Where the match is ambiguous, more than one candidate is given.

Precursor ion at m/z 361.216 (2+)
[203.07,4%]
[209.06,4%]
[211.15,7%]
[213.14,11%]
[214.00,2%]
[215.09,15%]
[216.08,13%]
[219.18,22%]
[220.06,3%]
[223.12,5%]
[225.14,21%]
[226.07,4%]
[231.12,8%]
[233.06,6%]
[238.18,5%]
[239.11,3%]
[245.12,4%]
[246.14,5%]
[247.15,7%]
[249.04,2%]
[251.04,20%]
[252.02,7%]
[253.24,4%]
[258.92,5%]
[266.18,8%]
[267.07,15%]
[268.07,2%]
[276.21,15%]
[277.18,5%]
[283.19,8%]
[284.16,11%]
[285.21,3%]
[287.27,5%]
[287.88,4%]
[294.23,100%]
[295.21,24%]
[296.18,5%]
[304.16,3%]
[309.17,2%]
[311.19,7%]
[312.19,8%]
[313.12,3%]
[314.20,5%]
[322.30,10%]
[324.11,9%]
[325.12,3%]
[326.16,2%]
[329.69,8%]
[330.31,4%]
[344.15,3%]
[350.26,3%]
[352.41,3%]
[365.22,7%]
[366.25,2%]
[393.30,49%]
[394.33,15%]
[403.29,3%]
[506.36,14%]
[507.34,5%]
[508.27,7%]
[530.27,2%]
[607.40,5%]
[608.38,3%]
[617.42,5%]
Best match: SKLVFAG
P(correct): 85%
Elemental formula: C34H56N8O9
Monoisotopic mass: 720.4170 Da
Intensity explained: 36%
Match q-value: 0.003
Observed mass: 720.417 Da
Cleavage: one end was not made by the enzyme
Annotated peaks: [(276.21, "y3-H2O"), (294.23, "y3"), (312.19, "b3-NH3"), (393.30, "y4"), (394.33, "y4 iso1"), (506.36, "y5"), (507.34, "y5 iso1"), (617.42, "y6-NH3")]

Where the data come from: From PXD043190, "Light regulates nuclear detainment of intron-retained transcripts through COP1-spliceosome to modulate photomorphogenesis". Sample source (organism): Arabidopsis thaliana. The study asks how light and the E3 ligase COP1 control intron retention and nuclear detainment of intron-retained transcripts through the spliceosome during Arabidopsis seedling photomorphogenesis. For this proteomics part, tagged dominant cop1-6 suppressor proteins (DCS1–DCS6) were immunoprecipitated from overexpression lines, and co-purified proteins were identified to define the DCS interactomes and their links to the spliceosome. Sample details: genotype: DCS5 overexpression (YFP tag); treatment: immunoprecipitation bait DCS5 (YFP tag). Cleaved with trypsin. Instrument = Orbitrap Fusion; fragmentation = HCD. Low-resolution MS/MS; allow 0.5 m/z on fragment masses.